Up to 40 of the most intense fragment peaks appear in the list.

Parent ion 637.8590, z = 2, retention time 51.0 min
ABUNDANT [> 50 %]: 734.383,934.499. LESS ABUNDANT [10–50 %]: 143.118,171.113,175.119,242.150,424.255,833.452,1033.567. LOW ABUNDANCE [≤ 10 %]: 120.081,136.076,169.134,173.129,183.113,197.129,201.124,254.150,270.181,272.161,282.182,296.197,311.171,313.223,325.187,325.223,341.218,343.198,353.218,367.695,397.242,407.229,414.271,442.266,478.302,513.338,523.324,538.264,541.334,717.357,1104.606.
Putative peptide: GLAVTVPVFTDR
Certainty: 0.99
PTMs: none
Theoretical neutral mass: 1273.7030 Da
Mass error: +0.3 ppm
Share of listed intensity explained: 93%
Bonds covered: 7 of 11
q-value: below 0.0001
Taxon: Cupriavidus necator
Observed mass: 1273.703 Da
Fragment annotation: 120.081 [imm. F], 143.118 [a2], 169.134 [internal VP-CO], 171.113 [b2], 173.129 [internal VT-CO], 175.119 [y1], 183.113 [internal VT-H2O], 197.129 [internal VP], 201.124 [internal VT], 242.150 [b3], 254.150 [internal AVT-H2O], 272.161 [internal AVT], 296.197 [internal VPV], 313.223 [a4], 341.218 [b4], 367.695 [y6^2+], 397.242 [internal VTVP], 414.271 [a5], 424.255 [b5-H2O], 442.266 [b5], 513.338 [a6], 523.324 [b6-H2O], 538.264 [y4], 541.334 [b6], 717.357 [y6-NH3], 734.383 [y6], 833.452 [y7], 934.499 [y8], 1033.567 [y9], 1104.606 [y10]

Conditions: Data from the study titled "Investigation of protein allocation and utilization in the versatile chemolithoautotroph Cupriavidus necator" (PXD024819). The biological source of the sample is Cupriavidus necator H16. Sample details: strain: H16 (DSM 428); genome: GCA_000009285.2; material: whole cells; setting: chemostat steady state; medium: minimal medium, ammonium limitation (fructose carbon source); dilution rate: 0.20 per hour. Digestion protease: trypsin. The mass spectrometer used was Q Exactive HF, with HCD as the fragmentation method.